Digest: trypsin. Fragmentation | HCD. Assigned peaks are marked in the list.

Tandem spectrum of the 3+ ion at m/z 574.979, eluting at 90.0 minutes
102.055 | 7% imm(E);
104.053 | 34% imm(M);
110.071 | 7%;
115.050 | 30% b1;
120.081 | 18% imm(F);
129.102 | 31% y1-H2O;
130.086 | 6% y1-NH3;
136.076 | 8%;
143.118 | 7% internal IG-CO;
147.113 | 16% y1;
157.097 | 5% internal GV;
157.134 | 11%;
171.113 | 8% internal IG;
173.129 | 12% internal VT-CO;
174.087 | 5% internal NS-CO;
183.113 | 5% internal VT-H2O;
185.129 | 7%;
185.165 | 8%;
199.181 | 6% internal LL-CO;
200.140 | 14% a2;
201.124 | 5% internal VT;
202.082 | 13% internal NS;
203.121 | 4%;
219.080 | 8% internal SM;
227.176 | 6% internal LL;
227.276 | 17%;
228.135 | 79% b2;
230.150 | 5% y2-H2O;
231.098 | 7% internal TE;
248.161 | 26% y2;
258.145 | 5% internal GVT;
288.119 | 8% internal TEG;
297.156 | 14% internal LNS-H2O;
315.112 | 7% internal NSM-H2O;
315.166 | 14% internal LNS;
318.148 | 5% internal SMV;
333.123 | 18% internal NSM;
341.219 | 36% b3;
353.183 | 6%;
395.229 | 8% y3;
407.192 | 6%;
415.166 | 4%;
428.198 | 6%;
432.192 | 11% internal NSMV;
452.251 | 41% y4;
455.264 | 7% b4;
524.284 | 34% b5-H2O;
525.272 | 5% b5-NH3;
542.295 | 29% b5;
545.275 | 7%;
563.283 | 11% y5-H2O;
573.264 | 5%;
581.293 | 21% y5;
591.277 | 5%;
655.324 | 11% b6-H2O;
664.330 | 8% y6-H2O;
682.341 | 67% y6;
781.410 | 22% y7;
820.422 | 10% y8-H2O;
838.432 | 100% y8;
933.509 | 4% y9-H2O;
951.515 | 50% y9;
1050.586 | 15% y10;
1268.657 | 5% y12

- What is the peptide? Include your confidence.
  (+43.01)-ALLNSMVIGVTEGFTK
Confidence in the match: strong